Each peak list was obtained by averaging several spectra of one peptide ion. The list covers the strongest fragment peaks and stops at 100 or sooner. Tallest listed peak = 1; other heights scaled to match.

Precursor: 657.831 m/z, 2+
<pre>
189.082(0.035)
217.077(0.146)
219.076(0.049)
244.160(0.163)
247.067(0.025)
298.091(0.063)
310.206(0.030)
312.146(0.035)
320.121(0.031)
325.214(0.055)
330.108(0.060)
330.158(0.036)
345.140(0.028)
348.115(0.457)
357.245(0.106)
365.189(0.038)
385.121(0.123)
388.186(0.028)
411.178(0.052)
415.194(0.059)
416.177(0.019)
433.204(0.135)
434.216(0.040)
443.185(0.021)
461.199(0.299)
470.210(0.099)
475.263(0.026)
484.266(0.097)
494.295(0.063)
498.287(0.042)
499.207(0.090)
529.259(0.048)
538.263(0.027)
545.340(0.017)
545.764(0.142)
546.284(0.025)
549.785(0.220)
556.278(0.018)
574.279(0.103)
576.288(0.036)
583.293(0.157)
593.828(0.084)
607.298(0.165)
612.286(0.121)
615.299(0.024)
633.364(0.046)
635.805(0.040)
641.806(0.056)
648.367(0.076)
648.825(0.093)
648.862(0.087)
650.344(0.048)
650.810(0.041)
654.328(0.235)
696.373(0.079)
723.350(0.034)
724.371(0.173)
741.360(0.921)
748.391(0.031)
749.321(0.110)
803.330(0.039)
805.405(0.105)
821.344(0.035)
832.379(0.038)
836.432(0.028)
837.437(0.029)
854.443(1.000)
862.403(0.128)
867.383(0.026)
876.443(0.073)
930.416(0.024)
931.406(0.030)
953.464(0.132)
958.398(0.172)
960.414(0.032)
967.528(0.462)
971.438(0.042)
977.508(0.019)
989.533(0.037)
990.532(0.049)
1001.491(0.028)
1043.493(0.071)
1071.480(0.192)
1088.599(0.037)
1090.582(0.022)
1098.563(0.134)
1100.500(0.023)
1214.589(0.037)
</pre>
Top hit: TDMLLSC[Carbamidomethyl]HLPK
Est. probability: 0.99
Not ruled out: none
Mods: carbamidomethylation on C7; Chemical formula: C56H95N15O17S2; Intensity explained: 65%
Matched peaks: 189.082 a2; 217.077 b2; 219.076 internal-DM-CO; 244.160 y2; 247.067 internal-DM; 298.091 internal-C[Carbamidomethyl]H; 320.121 a3; 330.108 b3-H2O; 348.115 b3; 357.245 y3; 385.121 internal-SC[Carbamidomethyl]H; 411.178 internal-C[Carbamidomethyl]HL; 433.204 a4; 443.185 b4-H2O; 461.199 b4; 475.263 y8-H2O++; 484.266 y8++; 546.284 a5; 549.785 y9++; 574.279 b5; 607.298 y10++; 654.328 y5; 723.350 y6-H2O; 741.360 y6; 803.330 b7-H2O; 821.344 b7; 836.432 y7-H2O; 837.437 y7-H2O isotope; 854.443 y7; 958.398 b8; 967.528 y8; 1043.493 a9; 1071.480 b9; 1098.563 y9

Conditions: Sample species: Zea mays. Which fragmentation method? CID.